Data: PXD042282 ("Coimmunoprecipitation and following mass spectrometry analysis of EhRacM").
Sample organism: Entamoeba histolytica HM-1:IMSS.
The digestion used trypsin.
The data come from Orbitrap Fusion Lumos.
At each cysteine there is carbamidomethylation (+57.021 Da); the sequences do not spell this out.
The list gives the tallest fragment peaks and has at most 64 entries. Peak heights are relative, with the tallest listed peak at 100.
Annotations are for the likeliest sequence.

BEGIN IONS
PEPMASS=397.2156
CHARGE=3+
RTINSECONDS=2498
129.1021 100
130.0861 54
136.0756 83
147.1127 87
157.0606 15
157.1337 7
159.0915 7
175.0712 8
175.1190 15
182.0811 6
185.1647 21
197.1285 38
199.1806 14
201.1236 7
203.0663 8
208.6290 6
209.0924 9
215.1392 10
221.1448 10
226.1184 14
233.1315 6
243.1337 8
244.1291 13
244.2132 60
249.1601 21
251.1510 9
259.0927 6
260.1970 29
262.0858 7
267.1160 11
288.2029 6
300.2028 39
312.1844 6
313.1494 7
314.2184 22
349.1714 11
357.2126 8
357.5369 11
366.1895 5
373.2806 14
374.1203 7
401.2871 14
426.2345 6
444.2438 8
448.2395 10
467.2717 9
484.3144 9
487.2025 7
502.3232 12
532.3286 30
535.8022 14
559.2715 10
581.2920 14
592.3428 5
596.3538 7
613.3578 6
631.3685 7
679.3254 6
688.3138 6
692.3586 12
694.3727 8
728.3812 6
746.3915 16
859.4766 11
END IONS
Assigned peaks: y1-H2O 129.1021, y1 147.1127, y1-NH3 130.0861, y2 260.1970, y6 746.3915, y3 373.2806, y4 502.3232, y7 859.4766, b5 559.2715, y4-H2O 484.3144, a2 175.0712, internal-DKI 357.2126, b2 203.0663, b4 444.2438, internal-IDEE 487.2025, internal-DEE 374.1203, y5 631.3685, b3-H2O 313.1494, b6 688.3138, b4-H2O 426.2345, y5-H2O 613.3578, y6-H2O 728.3812
Peptide call: SDKIDEEIIK
Chance of being right: 99%
Elemental formula: C51H88N12O20 | Calculated mass: 1188.6238 Da | Precursor error: +1.0 ppm | Cleavages seen: 8 of 9 | Measured neutral mass: 1188.625 Da